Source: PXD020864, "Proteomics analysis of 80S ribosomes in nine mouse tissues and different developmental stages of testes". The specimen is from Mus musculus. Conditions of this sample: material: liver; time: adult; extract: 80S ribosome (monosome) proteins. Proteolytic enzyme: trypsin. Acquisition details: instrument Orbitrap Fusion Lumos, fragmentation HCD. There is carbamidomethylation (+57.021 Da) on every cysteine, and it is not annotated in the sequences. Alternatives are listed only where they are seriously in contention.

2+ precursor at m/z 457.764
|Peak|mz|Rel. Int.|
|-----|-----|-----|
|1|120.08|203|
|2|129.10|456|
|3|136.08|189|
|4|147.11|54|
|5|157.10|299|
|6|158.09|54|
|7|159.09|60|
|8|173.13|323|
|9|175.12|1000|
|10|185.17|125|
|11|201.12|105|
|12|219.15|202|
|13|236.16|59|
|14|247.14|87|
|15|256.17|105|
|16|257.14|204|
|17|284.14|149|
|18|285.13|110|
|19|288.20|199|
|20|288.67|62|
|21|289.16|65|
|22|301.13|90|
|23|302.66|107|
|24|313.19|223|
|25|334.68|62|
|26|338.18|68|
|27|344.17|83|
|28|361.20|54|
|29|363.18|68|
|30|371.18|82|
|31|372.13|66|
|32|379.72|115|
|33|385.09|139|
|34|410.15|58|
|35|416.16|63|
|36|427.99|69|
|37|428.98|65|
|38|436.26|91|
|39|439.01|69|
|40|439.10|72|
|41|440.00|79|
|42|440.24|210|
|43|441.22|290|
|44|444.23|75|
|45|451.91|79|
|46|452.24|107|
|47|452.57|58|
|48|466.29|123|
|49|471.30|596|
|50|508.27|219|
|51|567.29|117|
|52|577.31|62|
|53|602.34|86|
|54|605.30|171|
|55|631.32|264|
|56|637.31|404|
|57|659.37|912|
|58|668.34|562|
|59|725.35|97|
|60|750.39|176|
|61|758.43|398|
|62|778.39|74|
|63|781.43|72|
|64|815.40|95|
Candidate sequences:
#1 [Carbamyl]-LVGMPAKR, probable
Bonds covered: 5 of 7
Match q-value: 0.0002
Source protein: Stress-70 protein, mitochondrial (Hspa9, P38647)
Residues the ladder does not order: P5-K7
Identified fragments: 175.12 = y1+ | 471.30 = y4+ | 236.16 = y4++ | 602.34 = y5+ | 659.37 = y6+ | 758.43 = y7+ | 379.72 = y7++ | 157.10 = b1+ | 256.17 = b2+ | 313.19 = b3+ | 444.23 = b4+ | 158.09 = y1-NH3+ | 129.10 = a1+